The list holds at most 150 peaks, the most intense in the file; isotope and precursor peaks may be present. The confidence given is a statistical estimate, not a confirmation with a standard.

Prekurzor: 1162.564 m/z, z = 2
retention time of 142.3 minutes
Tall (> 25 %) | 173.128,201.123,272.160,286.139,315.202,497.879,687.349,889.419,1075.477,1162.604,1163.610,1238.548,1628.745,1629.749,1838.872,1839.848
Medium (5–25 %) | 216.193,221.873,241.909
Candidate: SIAVDPLSGFVYWSDWGEPAK
Certainty: high
PTMs: none; Share of listed intensity explained: 69%; Bonds covered: 9 of 20; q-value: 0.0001; Organism: Homo sapiens; Measured neutral mass: 2323.113 Da; Peptide ends: one end was not made by the enzyme; Residues whose order the peaks leave open: S1-I2, V4-D5, P6-L7, S8-V11, S14-D15, W16-E18, P19-K21
Fragment matches: a_2 (173.13) | b_2 (201.12) | b_3 (272.16) | internal-AVD (286.14) | y_3 (315.20) | y_6 (687.35) | y_8 (889.42) | y_9 (1075.48) | y_10 (1238.55) | y_14 (1628.75) | y_14 isotope (1629.75) | y_16 (1838.87)

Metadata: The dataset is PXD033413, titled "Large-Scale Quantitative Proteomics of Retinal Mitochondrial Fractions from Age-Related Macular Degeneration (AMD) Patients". The sample comes from Homo sapiens. Sample conditions: material: retinal pigment epithelium, organelle-enriched fraction; clinical group: early AMD (Minnesota Grading System stage 2). The protein sample was treated with trypsin for digestion. Instrument of acquisition: Orbitrap Fusion Lumos.